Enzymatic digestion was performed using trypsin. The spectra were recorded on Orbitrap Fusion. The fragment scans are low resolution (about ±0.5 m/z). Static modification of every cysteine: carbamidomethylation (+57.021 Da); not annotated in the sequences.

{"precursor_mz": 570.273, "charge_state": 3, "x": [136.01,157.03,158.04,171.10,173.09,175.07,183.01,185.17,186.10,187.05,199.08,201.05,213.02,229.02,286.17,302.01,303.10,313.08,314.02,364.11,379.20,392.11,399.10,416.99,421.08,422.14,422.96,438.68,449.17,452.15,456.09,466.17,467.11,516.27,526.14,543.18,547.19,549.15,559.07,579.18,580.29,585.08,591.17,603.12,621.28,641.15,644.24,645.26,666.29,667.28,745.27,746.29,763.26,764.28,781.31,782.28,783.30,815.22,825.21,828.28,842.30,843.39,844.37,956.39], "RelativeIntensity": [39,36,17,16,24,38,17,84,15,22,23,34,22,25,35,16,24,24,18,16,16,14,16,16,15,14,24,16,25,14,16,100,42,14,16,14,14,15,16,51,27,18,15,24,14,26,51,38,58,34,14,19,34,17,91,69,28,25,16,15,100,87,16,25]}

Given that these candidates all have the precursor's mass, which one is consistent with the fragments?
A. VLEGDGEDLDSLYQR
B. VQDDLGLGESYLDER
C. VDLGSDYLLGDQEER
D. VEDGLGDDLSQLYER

A, i.e. VLEGDGEDLDSLYQR. Match counts for b and y ions: 9 for A, 4 for B, 1 for C and 4 for D.

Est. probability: 99%
Annotated peaks:
466.17,y3
781.31,y6
185.17,a2
666.29,y5
579.18,y4
467.11,y3 M+1
136.01,imm Y
175.07,y1
157.03,y1-H2O
449.17,y3-NH3
815.22,b8
303.10,y2
213.02,b2
399.10,b4 or b8-H2O 2+
543.18,a6